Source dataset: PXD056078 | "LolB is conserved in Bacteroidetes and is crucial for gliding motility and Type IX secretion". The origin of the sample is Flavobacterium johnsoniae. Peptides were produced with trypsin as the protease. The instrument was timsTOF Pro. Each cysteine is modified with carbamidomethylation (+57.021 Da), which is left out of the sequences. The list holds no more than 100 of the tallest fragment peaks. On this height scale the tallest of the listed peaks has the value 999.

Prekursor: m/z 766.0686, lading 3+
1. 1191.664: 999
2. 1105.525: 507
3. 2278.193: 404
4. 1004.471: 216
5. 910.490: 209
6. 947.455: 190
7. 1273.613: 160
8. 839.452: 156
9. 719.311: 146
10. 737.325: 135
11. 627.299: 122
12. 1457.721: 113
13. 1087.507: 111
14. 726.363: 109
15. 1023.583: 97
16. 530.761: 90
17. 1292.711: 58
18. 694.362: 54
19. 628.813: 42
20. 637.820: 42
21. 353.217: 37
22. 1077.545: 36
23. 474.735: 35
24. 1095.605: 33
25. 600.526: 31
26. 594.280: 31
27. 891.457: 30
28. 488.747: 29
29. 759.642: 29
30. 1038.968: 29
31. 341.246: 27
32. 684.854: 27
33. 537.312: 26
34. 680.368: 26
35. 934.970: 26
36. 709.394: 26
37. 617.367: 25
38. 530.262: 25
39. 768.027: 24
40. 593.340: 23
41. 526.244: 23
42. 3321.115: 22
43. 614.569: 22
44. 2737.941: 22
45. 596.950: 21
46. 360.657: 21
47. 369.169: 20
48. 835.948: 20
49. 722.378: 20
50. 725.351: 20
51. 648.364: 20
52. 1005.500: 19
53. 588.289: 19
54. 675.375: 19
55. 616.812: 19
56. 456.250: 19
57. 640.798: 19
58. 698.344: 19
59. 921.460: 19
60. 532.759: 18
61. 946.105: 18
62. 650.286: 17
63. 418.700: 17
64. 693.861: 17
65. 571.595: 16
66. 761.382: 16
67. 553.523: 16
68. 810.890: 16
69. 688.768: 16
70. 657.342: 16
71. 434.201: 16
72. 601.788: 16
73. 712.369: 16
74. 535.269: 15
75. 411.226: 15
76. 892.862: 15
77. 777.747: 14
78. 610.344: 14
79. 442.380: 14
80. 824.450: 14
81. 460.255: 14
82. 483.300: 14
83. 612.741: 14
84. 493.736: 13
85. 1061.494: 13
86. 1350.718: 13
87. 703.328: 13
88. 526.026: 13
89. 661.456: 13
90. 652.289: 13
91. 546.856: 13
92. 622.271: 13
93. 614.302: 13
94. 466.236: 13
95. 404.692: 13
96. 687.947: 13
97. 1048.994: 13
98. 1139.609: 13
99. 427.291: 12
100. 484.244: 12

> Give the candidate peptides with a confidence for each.
RGGYSESPLGTPALALVDTYTK
Confidence in the match: 99%

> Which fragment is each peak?
1191.664 -> y11, 1105.525 -> b11, 1004.471 -> b10, 910.490 -> y8, 947.455 -> b9, 1273.613 -> b13, 839.452 -> y7, 719.311 -> b7-H2O, 737.325 -> b7, 627.299 -> y5, 1457.721 -> b15, 1087.507 -> b11-H2O, 726.363 -> y6, 1023.583 -> y9, 1292.711 -> y12, 353.217 -> internal PALA, 684.854 -> b14-H2O++, 934.970 -> b19-NH3++, 360.657 -> b7-NH3++, 369.169 -> b7++, 675.375 -> y13++, 650.286 -> b6, 693.861 -> b14++, 601.788 -> b12++, 411.226 -> y3, 493.736 -> b10-H2O++